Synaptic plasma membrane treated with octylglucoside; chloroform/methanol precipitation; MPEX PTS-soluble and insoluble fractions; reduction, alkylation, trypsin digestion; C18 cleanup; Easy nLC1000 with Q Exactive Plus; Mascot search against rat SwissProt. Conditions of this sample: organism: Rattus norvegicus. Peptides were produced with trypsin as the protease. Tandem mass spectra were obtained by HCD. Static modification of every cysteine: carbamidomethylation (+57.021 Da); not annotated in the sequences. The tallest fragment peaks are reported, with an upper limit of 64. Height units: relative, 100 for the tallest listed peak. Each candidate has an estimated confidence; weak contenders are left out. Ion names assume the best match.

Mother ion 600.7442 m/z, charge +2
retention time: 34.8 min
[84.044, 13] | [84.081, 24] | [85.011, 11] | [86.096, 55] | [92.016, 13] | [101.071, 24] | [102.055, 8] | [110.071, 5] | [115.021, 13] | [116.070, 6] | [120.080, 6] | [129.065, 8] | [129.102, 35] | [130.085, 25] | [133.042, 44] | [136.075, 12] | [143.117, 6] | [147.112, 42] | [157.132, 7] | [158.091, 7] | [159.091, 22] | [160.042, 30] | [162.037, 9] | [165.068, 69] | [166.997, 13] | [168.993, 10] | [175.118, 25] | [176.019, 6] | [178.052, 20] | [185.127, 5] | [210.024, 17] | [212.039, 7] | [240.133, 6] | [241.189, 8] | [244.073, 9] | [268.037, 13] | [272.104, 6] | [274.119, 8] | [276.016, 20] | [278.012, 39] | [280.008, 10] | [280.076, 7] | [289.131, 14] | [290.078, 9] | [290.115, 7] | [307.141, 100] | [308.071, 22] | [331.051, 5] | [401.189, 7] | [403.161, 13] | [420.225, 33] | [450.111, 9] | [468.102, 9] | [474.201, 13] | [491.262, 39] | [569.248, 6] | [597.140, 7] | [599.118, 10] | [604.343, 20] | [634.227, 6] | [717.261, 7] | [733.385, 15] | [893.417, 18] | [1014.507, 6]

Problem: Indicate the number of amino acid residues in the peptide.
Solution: It has 9 residues.

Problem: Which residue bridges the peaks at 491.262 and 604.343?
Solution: The step is 113.081; leucine or isoleucine (L/I) has residue mass 113.084 and matches it.

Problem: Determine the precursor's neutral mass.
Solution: That works out to 1199.474 Da: (m/z − 1.00728) × 2.

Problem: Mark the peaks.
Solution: 147.112: y1, 307.141: y2, 420.225: y3, 491.262: y4, 604.343: y5, 733.385: y6, 893.417: y7, 308.071: b2, 468.102: b3, 597.140: b4, 129.102: y1-H2O, 130.085: y1-NH3, 289.131: y2-H2O, 290.115: y2-NH3, 244.073: b2-CH4SO, 717.261: b6-CH4SO, 280.076: a2, 403.161: CEL internal, 450.111: CCE internal, 474.201: CELA internal, 84.044: imm. E-H2O, 84.081: imm. K-NH3, 86.096: imm. L/I, 102.055: imm. E, 133.042: imm. C(cam)

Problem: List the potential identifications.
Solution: M(ox)CCELALCK (99%)

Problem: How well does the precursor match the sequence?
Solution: The deviation from the calculated m/z of 600.7476 is -5.7 ppm.

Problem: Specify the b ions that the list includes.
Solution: b2, b3 and b4.

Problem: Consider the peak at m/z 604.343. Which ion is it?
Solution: mz=604.343; ion=y5; description=the last 5 residues (LALCK), charge 1+